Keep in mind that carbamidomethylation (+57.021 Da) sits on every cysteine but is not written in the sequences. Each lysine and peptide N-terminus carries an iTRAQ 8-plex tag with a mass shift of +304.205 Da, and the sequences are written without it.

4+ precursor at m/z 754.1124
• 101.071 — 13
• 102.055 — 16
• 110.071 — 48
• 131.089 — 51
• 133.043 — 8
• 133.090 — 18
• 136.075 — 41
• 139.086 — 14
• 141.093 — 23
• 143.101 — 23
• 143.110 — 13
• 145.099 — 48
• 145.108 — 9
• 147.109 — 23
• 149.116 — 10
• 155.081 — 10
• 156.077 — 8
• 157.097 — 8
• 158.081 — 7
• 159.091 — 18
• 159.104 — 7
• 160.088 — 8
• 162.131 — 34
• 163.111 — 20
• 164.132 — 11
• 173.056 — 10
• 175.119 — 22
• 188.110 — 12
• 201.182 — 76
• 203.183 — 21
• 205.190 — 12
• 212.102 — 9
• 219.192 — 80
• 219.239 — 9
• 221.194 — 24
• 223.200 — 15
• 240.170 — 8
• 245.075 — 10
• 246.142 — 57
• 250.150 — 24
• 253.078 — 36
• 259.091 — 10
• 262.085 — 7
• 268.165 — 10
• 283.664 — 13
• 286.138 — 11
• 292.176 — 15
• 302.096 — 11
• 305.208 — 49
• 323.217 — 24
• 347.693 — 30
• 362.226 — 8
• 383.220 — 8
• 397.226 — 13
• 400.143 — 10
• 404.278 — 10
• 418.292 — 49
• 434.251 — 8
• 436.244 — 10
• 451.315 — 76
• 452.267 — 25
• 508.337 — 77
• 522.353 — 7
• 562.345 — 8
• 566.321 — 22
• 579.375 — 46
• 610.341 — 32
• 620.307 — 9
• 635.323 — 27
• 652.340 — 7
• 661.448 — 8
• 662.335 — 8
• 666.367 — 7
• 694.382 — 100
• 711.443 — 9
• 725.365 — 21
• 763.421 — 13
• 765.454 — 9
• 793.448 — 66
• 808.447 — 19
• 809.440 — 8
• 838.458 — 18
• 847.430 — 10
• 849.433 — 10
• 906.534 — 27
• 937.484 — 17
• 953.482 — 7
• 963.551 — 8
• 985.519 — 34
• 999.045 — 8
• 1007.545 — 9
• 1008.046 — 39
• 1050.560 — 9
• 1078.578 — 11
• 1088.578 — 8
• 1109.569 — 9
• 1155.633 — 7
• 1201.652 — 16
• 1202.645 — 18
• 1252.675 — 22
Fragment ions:
mz,ion
451.315,y1
508.337,y2
579.375,y3
808.447,y5
937.484,y6
1109.569,y8
566.321,b2
694.382,b3
793.448,b4
906.534,b5
963.551,b6
1078.578,b7
562.345,y3-NH3
765.454,a4
286.138,int(LGD)
302.096,int(GDE)
101.071,imm Q
102.055,imm E
133.043,imm C(cam)
136.075,imm Y
Candidate: FNQVLGDEEGSYTCTAENDAGK [0.99]
Modifications: only the fixed ones | Molecular formula: C113[13C]14H197N33[15N]2O47S | Calculated mass: 3012.4232 Da | Precursor error: -0.9 ppm | Bond coverage: 12 of 21 | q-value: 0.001 | Protein: Putative basement membrane-specific heparan sulfate proteoglycan core protein isoform X11 (C7M84_005268, A0A3R7SUV3) | Taxon: Penaeus vannamei | Order taken from the database: F1-N2, E8-C14, T15-A16, N18-D19

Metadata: This sample is of Penaeus vannamei origin. Peptides were generated by digestion with trypsin. Instrument | Q Exactive HF.